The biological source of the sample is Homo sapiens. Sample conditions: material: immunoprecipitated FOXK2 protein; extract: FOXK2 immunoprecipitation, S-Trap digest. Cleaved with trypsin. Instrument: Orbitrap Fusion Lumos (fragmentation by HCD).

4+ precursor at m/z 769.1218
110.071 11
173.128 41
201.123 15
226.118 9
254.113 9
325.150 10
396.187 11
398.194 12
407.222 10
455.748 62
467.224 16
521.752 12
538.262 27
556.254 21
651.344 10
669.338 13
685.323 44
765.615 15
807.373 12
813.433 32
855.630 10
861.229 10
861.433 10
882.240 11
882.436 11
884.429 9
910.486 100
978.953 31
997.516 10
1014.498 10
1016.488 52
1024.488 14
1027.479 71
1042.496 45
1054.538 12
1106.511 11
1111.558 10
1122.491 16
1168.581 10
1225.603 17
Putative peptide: M[+15.9949]AAAAAALS[-18.0106]GAGTPPAGGGAGGGGAGGGGSPPGGWAVAR, 15%; M[+15.9949]AAAAAALSGAGT[-18.0106]PPAGGGAGGGGAGGGGSPPGGWAVAR, 10%
The doubt is over which residue is modified.
Measured neutral mass: 3072.458 Da
Peaks accounted for under the best match: 226.118 b3-CH4SO, 407.222 y8++, 455.748 y9++, 556.254 b7-H2O, 669.338 b8-H2O, 813.433 y8, 884.429 b11, 910.486 y9, 997.516 y10, 1014.498 a13, 1016.488 y26++, 1024.488 b13-H2O, 1042.496 b13, 1054.538 y11, 1111.558 y12, 1168.581 y13, 1225.603 y14